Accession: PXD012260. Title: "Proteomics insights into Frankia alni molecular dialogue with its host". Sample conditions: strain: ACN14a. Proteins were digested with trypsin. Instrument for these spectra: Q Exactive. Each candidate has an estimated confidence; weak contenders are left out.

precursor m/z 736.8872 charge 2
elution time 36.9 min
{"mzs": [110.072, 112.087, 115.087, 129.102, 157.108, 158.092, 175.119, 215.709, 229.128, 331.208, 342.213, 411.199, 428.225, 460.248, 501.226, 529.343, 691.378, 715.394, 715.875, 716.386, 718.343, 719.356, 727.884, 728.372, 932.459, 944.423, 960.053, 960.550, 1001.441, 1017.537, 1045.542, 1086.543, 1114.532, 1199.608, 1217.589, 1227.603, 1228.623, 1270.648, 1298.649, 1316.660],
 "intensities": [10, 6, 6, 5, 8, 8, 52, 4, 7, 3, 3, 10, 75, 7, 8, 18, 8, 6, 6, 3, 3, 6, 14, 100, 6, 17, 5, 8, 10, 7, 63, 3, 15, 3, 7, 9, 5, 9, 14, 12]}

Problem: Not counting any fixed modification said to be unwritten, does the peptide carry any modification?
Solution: Yes, the peptide is modified: carbamidomethylation on C7.

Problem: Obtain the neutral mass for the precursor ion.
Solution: The value is 1471.760 Da, the product of (m/z − 1.00728) and 2.

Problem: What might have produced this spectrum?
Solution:
#1 RVGDLGC(cam)GEGLLAR, probability 0.99

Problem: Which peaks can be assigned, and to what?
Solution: 728.372 (precursor-NH3++); 428.225 (b(4)); 1045.542 (y(10)); 175.119 (y(1)); 529.343 (y(5)); 944.423 (b(9)); 1114.532 (b(11)); 727.884 (precursor-H2O++); 1298.649 (b(13)); 1316.660 (y(13)); 411.199 (b(4)-NH3); 1001.441 (b(10)); 1270.648 (a(13)); 1227.603 (b(12)); 158.092 (y(1)-NH3); 501.226 (b(10)++); 157.108 (y(1)-H2O); 229.128 (y(2)-NH3); 1217.589 (y(12)); 112.087 (immonium R-NH3); 932.459 (y(9)); 342.213 (y(3)-NH3)

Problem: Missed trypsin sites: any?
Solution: It contains 1, located after R1.

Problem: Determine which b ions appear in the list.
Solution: b4, b9, b10, b11, b12 and b13.